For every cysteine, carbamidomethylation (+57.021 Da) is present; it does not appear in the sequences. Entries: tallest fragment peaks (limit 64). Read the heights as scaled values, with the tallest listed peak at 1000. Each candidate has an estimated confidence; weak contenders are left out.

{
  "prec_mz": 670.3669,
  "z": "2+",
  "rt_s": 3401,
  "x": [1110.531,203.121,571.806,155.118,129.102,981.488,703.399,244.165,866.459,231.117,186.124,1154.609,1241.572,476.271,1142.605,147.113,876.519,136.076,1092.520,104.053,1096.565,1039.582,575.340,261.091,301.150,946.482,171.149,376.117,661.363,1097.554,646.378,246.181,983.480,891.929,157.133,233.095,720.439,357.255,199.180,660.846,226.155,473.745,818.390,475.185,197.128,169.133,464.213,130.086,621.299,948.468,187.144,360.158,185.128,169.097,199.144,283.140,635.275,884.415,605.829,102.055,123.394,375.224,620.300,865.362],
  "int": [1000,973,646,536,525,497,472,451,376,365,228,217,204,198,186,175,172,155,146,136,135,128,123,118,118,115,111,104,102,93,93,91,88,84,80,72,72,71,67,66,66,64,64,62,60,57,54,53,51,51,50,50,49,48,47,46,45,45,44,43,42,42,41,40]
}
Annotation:
| m/z | ion |
|---|---|
| 147.113 | y1 |
| 244.165 | y2 |
| 876.519 | y8 |
| 1039.582 | y9 |
| 1154.609 | y10 |
| 186.124 | b2 |
| 301.150 | b3 |
| 464.213 | b4 |
| 620.300 | b6 |
| 884.415 | b8 |
| 983.480 | b9 |
| 1096.565 | b10 |
| 129.102 | y1-H2O |
| 130.086 | y1-NH3 |
| 226.155 | y2-H2O |
| 703.399 | y6-NH3 |
| 169.097 | b2-NH3 |
| 283.140 | b3-H2O |
| 661.363 | prec-H2O(2+) |
| 136.076 | Y immonium |
Ranking:
  GKDYGVTYVLPK (near certain)
Molecular formula: C63H98N14O18; Calculated mass: 1338.7184 Da; Precursor mass error: +0.7 ppm; Explained intensity: 31%; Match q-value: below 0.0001
Looks chimeric with: VMEDYGAVTEVK [z=2] - b2 231.117, y2 246.181, b3 360.158, y3 375.224, b4 475.185, y4 476.271, y5 575.340, y6 646.378, y8 866.459, y9 981.488, y10 1110.531, y11 1241.572

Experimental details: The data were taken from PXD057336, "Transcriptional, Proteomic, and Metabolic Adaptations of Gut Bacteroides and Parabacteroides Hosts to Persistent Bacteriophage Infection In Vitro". The digest was prepared with trypsin. Instrument: Orbitrap Exploris 480 (fragmentation by HCD).